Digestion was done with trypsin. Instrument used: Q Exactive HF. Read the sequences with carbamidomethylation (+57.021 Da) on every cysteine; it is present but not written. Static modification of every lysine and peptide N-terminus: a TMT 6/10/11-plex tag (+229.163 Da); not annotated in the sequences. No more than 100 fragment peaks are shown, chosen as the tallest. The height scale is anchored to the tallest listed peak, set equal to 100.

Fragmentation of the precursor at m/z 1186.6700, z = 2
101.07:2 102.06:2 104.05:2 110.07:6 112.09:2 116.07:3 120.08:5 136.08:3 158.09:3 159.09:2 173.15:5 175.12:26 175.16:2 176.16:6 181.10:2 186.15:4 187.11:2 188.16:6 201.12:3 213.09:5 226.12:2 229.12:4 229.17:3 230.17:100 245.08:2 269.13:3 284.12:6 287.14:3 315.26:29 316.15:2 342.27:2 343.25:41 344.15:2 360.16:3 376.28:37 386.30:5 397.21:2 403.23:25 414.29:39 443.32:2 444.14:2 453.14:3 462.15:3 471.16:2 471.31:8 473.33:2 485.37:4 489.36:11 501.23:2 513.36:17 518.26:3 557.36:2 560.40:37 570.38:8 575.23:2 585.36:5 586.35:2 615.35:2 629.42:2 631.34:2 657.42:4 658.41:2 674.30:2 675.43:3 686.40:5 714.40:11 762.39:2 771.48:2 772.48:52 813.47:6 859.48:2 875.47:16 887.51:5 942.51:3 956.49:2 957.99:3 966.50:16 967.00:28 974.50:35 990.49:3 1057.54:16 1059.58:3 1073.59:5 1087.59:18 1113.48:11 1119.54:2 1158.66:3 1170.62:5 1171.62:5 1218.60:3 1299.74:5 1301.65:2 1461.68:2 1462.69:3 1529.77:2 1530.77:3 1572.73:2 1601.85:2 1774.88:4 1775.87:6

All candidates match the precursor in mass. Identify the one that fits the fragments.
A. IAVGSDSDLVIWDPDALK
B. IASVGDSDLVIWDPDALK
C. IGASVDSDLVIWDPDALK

A.

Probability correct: 0.99
Matched peaks:
* 159.09 = W immonium
* 201.12 = int DL-CO
* 213.09 = int DP
* 229.12 = int DL
* 230.17 = whole tag
* 284.12 = int PDA
* 315.26 = a1
* 316.15 = int SDL
* 343.25 = b1
* 376.28 = y1
* 386.30 = a2
* 397.21 = int PDAL
* 414.29 = b2
* 485.37 = a3
* 489.36 = y2
* 513.36 = b3
* 560.40 = y3
* 570.38 = b4
* 629.42 = a5
* 657.42 = b5
* 658.41 = y4-NH3
* 675.43 = y4
* 772.48 = y5
* 859.48 = b7
* 887.51 = y6
* 956.49 = b8-H2O
* 974.50 = b8
* 1059.58 = a9
* 1073.59 = y7
* 1087.59 = b9
* 1299.74 = b11